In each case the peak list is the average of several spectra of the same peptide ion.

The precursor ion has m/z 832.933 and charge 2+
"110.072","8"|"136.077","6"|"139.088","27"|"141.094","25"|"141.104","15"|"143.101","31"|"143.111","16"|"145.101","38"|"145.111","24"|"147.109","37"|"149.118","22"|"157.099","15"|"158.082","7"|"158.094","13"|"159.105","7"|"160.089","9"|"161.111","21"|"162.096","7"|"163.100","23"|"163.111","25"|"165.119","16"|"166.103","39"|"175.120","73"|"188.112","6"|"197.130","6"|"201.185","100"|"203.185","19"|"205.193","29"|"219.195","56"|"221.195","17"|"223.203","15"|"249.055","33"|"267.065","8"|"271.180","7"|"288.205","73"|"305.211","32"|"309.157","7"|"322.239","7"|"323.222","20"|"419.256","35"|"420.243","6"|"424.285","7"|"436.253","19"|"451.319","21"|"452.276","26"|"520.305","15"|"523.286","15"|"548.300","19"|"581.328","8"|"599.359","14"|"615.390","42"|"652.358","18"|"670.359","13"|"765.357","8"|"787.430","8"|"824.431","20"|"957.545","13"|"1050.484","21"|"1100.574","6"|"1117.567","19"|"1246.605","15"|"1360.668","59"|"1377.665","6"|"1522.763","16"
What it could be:
1. [+304.2054]-NEC[+57.0215]GIGDVVEIR, 99%
Modifications: an iTRAQ 8-plex tag on the N-terminus and carbamidomethylation on C3 | Intensity explained: 34% | Bonds covered: 8 of 11 | From protein: Small ribosomal subunit protein uS17 (rpsQ, P0AG63) | Organism: Escherichia coli
Assignments: 158.09 y1-NH3, 175.12 y1, 271.18 y2-NH3, 288.21 y2, 305.21 whole tag, 419.26 b1, 520.31 a2, 548.30 b2, 615.39 y5, 765.36 b4, 787.43 y7, 824.43 p-NH3++, 957.55 y9, 1050.48 b7, 1117.57 y10, 1246.61 y11, 1360.67 b10-NH3, 1377.67 b10

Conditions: Organism: Escherichia coli. The fragments were produced by HCD.